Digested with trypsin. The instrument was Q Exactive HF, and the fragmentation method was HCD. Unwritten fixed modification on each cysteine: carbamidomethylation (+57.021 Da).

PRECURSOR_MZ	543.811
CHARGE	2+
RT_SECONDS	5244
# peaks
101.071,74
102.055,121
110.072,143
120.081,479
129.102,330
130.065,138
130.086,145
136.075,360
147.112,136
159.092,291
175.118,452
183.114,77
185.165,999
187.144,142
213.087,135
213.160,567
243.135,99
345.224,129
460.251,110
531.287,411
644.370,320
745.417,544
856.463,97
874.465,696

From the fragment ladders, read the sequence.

The neutral mass of the precursor (m/z 543.811, 2+) is 1085.607 Da.

y ladder, starting at 19.018 for water plus a proton, read from the C-terminus:
y1 175.118: +156.100 = R
y3 345.224: +170.106 = a gap, perhaps A + V, or G + L/I
y4 460.251: +115.027 = D
y5 531.287: +71.036 = A
y6 644.370: +113.083 = L/I
y7 745.417: +101.047 = T
y8 874.465: +129.048 = E
Whole peptide (MH+) minus the last y ion: 212.15 = a gap, perhaps L/I + V

Putting the steps together: [gap 212.15]ETLAD[gap 170.106]R. This is not a full sequence. Each L may be isoleucine.

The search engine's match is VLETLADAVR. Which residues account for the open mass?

Gap 212.15 -> VL (212.152)
Gap 170.106 -> AV (170.106)
The peptide's calculated mass is 1085.608 Da.

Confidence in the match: 0.99
Peak labels:
102.055,Imm-E
175.118,y1
185.165,a2
213.160,b2
243.135,internal LE
345.224,y3
460.251,y4
531.287,y5
644.370,y6
745.417,y7
874.465,y8